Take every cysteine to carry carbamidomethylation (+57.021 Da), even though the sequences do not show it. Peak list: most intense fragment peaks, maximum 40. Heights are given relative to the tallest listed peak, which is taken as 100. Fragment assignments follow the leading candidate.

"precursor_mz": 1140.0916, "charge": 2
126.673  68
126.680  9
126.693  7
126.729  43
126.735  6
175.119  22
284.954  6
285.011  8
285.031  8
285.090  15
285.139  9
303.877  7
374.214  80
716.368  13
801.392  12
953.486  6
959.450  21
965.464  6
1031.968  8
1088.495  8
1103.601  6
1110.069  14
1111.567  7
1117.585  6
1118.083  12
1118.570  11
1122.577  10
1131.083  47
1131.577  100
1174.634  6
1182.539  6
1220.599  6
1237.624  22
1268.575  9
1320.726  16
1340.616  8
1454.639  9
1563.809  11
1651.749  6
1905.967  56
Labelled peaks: 175.119 = y1 +R; 374.214 = y3 +QA; 716.368 = y6 +NLD; 959.450 = y9 +GGE; 1088.495 = y10 +E; 1320.726 = b12; 1563.809 = b15 +GGE; 1905.967 = b18 +NLD; 953.486 = b18++; 1651.749 = y15-NH3; 1131.083 = precursor-H2O++; 1131.577 = precursor-NH3++
ID: ILISLATGHREEGGENLDQAR
Conf.: fairly confident, 90%
Modified residues: none | Monoisotopic mass: 2278.1666 Da | Backbone bonds with an ion: 5 of 20 | Protein match: Annexin A6 (ANXA6, P08133)

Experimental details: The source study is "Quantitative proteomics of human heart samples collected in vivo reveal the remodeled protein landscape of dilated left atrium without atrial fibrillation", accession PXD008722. Taxonomy: Homo sapiens. The sample: material: right atrium biopsy; clinical group: mitral valve regurgitation; fraction: 10. Proteins were proteolysed with trypsin. MS2 spectra: HCD, acquired on Q Exactive.